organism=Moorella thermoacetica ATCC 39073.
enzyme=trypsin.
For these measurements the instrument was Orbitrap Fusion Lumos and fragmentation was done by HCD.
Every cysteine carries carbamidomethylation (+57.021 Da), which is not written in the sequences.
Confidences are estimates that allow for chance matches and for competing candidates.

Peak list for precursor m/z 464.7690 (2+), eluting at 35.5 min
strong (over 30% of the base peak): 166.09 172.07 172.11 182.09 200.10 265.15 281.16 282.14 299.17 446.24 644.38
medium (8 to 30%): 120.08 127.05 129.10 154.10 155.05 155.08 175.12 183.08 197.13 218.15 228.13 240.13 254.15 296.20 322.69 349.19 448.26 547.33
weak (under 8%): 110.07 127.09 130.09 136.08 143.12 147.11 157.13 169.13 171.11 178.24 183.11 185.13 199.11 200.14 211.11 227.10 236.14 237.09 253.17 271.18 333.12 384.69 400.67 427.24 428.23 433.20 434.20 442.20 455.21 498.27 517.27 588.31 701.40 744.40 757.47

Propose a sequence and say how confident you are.
GNLPVVMAK
Assignment confidence: near certain, 99%

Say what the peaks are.
129.10	y1-18
130.09	y1-17
147.11	y1
155.05	b2-17
172.07	b2
200.14	y2-18
218.15	y2
322.69	y6^2
349.19	y3
448.26	y4
547.33	y5
644.38	y6
757.47	y7

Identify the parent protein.
Formate--tetrahydrofolate ligase (fhs, Q2RM91), residues 483 to 491; number of other genes with the same peptide: 1.

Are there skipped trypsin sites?
No site was missed.

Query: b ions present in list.
b2.

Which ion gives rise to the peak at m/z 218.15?
Ion: y2. m/z: 218.15. Corresponds to the last 2 residues (AK), charge 1+.